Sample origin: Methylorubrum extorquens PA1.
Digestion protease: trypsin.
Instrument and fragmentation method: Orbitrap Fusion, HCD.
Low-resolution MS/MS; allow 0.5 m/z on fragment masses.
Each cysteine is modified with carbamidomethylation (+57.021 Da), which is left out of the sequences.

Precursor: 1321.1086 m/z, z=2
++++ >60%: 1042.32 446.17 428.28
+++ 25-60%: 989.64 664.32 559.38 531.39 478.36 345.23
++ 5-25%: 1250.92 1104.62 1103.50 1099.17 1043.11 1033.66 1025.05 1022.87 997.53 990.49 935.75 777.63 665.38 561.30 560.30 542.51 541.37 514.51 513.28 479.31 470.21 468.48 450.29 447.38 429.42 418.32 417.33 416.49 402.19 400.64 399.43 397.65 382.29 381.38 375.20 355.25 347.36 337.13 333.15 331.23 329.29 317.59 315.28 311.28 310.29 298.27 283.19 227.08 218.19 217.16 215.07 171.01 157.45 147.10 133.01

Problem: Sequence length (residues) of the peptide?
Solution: Number of residues: 24.

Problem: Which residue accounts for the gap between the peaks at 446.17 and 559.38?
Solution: For a gap of 113.21, the match is leucine or isoleucine (L/I), with residue mass 113.08.

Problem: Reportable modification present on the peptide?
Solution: The answer is no.

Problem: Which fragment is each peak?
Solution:
- y1, 147.10
- y2, 218.19
- y3, 347.36
- y4, 478.36
- y5, 664.32
- y6, 777.63
- y8, 989.64
- y9, 1103.50
- y19++, 1042.32
- b3, 345.23
- b4, 446.17
- b5, 559.38
- y3-H2O, 329.29
- b4-H2O, 428.28
- b5-H2O, 541.37
- a2, 157.45
- a4, 418.32
- a5, 531.39
- b4-H2O 13C, 429.42
- y4 13C, 479.31
- b5-H2O 13C, 542.51
- b5 13C, 560.30
- y5 13C, 665.38
- y8 13C, 990.49

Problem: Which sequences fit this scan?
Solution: IACTLPFGDGSNGTFNPDLWMEAK, confident, 99%